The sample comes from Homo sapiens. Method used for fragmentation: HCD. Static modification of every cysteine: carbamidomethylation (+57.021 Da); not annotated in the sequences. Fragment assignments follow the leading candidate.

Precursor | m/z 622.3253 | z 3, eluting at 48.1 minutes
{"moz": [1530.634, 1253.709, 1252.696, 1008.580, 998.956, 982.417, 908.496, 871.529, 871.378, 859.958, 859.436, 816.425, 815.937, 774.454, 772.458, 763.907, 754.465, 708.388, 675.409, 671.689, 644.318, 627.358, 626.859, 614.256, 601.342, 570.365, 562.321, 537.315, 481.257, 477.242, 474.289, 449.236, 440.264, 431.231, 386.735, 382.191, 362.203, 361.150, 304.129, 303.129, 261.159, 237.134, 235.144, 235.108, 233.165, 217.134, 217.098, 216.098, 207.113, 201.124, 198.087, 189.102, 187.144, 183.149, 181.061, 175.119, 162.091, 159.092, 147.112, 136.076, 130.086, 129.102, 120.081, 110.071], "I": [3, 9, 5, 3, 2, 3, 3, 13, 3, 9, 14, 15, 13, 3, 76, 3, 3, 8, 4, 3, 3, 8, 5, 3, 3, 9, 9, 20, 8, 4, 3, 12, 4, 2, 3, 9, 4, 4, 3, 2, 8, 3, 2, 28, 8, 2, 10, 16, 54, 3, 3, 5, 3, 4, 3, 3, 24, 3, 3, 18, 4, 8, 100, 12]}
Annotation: 147.112 = y1, 362.203 = y3, 449.236 = y4, 562.321 = y5, 675.409 = y6, 772.458 = y7, 386.735 = y7++, 871.529 = y8, 1008.580 = y9, 1252.696 = y11, 626.859 = y11++, 708.388 = y12++, 815.937 = y14++, 859.436 = y15++, 235.108 = b2, 129.102 = y1-H2O, 130.086 = y1-NH3, 431.231 = y4-H2O, 763.907 = y13-NH3++, 217.098 = b2-H2O, 304.129 = b3-H2O, 207.113 = a2, 198.087 = int SQ-H2O, 201.124 = int LS, 216.098 = int SQ, 237.134 = int HV, 303.129 = int SSQ, 382.191 = int PFH, 481.257 = int PFHV, 110.071 = H immonium, 120.081 = F immonium, 136.076 = Y immonium
Sequences that fit:
* FSSQYPFHVPLLSSQK (0.99)
Modified residues: none; Chemical formula: C88H129N21O24; Share of listed intensity explained: 72%; Source protein: Lymphotoxin-alpha (LTA, P01374); Taxon: Homo sapiens